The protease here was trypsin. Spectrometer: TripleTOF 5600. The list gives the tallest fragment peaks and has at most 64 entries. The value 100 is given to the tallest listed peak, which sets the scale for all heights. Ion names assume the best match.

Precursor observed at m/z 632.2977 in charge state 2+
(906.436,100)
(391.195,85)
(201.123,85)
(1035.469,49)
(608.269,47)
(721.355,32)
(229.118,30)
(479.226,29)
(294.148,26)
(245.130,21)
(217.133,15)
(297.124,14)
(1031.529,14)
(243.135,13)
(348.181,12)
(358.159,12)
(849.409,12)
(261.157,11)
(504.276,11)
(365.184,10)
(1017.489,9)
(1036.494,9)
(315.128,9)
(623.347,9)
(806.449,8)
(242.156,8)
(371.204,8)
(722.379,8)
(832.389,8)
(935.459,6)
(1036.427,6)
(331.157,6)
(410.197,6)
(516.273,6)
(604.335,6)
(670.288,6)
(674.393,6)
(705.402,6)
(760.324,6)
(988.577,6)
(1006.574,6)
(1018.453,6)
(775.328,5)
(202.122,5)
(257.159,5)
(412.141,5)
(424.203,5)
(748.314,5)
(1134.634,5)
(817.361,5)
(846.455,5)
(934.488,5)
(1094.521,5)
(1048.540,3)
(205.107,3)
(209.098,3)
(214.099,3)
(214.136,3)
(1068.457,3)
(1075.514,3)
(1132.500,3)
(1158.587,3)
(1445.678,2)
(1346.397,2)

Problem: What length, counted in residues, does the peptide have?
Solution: A total of 11 residues.

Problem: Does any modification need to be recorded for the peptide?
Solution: No, none.

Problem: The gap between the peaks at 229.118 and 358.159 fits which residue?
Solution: Gap of 129.041 observed, consistent with residue mass 129.043 for glutamate (E).

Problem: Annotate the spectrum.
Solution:
mz,ion
906.436,y8
201.123,a2
1035.469,y9
608.269,y5
721.355,y6
229.118,b2
479.226,y4
243.135,internal LE
348.181,y3
358.159,b3
849.409,y7
261.157,y2
315.128,internal EGQ
832.389,y7-NH3
331.157,y3-NH3
1018.453,y9-NH3

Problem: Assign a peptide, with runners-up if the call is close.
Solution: DLEGQIEMSNK (confidence 0.99)

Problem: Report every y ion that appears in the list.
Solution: y2, y3, y4, y5, y6, y7, y8 and y9.

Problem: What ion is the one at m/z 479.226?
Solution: m/z: 479.226 | Ion: y4 | Description: the last 4 residues (MSNK), charge 1+

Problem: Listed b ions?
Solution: b2 and b3.